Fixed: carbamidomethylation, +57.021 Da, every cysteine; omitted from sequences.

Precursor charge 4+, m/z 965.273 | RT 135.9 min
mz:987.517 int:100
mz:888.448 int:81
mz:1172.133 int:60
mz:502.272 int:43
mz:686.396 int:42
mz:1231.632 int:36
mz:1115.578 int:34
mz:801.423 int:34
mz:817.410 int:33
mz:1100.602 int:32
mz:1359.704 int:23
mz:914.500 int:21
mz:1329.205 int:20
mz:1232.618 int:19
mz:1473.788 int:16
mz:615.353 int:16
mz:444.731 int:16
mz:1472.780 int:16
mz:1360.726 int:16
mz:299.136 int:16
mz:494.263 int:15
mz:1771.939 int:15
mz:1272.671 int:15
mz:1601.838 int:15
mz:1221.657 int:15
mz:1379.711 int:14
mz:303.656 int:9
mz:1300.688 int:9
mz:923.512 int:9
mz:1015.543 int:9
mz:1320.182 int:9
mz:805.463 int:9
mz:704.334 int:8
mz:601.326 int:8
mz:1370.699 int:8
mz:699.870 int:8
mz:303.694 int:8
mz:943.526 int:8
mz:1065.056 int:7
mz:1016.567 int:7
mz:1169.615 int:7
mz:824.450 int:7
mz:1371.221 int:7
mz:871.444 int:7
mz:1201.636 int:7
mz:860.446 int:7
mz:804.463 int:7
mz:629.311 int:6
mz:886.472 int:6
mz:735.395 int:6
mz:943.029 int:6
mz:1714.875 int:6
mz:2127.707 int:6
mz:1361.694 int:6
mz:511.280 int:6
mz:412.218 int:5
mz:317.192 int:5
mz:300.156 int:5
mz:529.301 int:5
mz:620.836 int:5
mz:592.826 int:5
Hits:
  KAM[Oxidation]LEDIAVLTGGTVITEDLGLELKDTTIDALGQAAR - fairly confident
Elemental formula: C166H285N43O59S
Theoretical neutral mass: 3857.0344 Da
Bond coverage: 24 of 36
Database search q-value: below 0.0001
Source protein: Chaperonin GroEL (groEL, Q8CWW6)
Taxon: Streptococcus mutans
Neutral mass: 3857.063 Da
Ion assignments: [(317.192, "y3"), (502.272, "y5"), (615.353, "y6"), (686.396, "y7"), (801.423, "y8"), (914.500, "y9"), (1015.543, "y10"), (1231.632, "y12"), (1359.704, "y13"), (1472.780, "y14"), (1601.838, "y15"), (1771.939, "y17"), (886.472, "y17++"), (943.029, "y18++"), (1065.056, "y20++"), (1115.578, "y21++"), (1172.133, "y22++"), (1221.657, "y23++"), (1300.688, "y25++"), (1329.205, "y26++"), (1379.711, "y27++"), (704.334, "b6"), (817.410, "b7"), (888.448, "b8"), (444.731, "b8++"), (987.517, "b9"), (494.263, "b9++"), (1100.602, "b10"), (1201.636, "b11"), (601.326, "b11++"), (1320.182, "y26-H2O++"), (1370.699, "y27-H2O++"), (1371.221, "y27-NH3++"), (824.450, "b8-CH4SO"), (923.512, "b9-CH4SO"), (592.826, "b11-NH3++"), (620.836, "b12-H2O++"), (699.870, "b14-H2O++"), (300.156, "internal DIA"), (943.526, "y18++ 13C"), (1473.788, "y14 13C")]

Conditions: Sample from Streptococcus mutans serotype C. Conditions of this sample: material: cytoplasmic membrane; medium: Terleckyj defined medium; genotype: wild type. Peptides were produced with trypsin as the protease. Data were collected on Q Exactive HF.